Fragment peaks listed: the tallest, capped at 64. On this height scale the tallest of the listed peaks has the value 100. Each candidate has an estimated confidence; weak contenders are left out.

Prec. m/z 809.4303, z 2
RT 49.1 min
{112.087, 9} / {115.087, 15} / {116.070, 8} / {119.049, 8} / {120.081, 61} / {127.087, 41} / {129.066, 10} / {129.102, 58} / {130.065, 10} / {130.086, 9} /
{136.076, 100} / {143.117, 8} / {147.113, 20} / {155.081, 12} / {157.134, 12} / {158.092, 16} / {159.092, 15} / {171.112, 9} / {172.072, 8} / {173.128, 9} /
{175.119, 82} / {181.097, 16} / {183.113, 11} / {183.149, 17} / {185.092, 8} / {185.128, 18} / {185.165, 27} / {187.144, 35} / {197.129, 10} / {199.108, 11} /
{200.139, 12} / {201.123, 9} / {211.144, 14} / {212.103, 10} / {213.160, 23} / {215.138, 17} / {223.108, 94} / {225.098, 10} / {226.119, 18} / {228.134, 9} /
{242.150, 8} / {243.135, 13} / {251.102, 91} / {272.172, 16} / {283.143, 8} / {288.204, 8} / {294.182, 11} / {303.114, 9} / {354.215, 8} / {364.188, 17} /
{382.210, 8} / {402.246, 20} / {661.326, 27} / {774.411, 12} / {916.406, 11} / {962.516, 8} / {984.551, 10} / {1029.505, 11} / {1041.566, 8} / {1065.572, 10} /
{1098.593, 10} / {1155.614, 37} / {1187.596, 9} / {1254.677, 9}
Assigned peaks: y1 = 175.119, y2 = 288.204, y3 = 402.246, y6 = 661.326, y7 = 774.411, y9 = 984.551, y10 = 1041.566, y11 = 1098.593, y12 = 1155.614, y13 = 1254.677, b2 = 251.102, b3 = 364.188, y1-NH3 = 158.092, a2 = 223.108, int GP-CO = 127.087, int IG-CO = 143.117, int GP = 155.081, int IG = 171.112, int GGG = 172.072, int PL-CO = 183.149, int LV-CO = 185.165, int NL-CO = 200.139, int PL = 211.144, int GGP = 212.103, int LV = 213.160, int NL = 228.134, immonium R-NH3 = 112.087, immonium Y = 136.076
Matches:
- SYLVGGGPLIGSDNLR, 99%
PTMs: none; Explained intensity: 58%; Bond coverage: 11 of 15; Observed mass: 1616.846 Da

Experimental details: Enzyme: trypsin. The experiment used HCD for fragmentation.